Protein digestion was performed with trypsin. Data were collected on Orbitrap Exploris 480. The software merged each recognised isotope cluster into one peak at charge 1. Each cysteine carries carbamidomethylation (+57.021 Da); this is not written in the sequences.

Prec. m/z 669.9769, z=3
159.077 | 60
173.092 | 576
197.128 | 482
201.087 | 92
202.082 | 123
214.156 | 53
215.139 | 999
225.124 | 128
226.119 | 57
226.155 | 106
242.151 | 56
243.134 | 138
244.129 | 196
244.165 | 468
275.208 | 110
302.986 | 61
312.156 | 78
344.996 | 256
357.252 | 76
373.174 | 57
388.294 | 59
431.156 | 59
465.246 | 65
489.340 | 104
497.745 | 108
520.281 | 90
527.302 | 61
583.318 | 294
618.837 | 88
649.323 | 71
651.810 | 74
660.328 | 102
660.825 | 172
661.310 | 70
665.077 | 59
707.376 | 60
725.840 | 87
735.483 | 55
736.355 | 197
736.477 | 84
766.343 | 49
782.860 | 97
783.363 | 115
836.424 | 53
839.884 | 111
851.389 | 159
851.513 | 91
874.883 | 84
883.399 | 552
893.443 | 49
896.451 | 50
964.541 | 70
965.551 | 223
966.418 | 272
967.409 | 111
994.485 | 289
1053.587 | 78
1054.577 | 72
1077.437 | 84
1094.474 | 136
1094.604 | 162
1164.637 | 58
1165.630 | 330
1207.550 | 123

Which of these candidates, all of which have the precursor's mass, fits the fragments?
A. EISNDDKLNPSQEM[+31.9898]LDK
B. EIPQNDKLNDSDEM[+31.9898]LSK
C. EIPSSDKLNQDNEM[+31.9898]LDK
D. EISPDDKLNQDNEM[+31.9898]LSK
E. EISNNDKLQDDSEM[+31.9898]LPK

Answer: E

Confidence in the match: 0.90
Annotation: {"244.165": "y2+", "357.252": "y3+", "520.281": "y4+", "649.323": "y5+", "736.355": "y6+", "851.389": "y7+", "966.418": "y8+", "1094.474": "y9+", "1207.550": "y10+", "725.840": "y12++", "782.860": "y13++", "839.884": "y14++", "883.399": "y15++", "243.134": "b2+", "226.155": "y2-H2O+", "1077.437": "y9-NH3+", "874.883": "y15-NH3++", "225.124": "b2-H2O+", "312.156": "b3-H2O+", "783.363": "b7-H2O+", "896.451": "b8-H2O+", "215.139": "a2+", "202.082": "int SN", "214.156": "int LQ-CO", "242.151": "int LQ", "244.129": "int DK", "431.156": "int SNND"}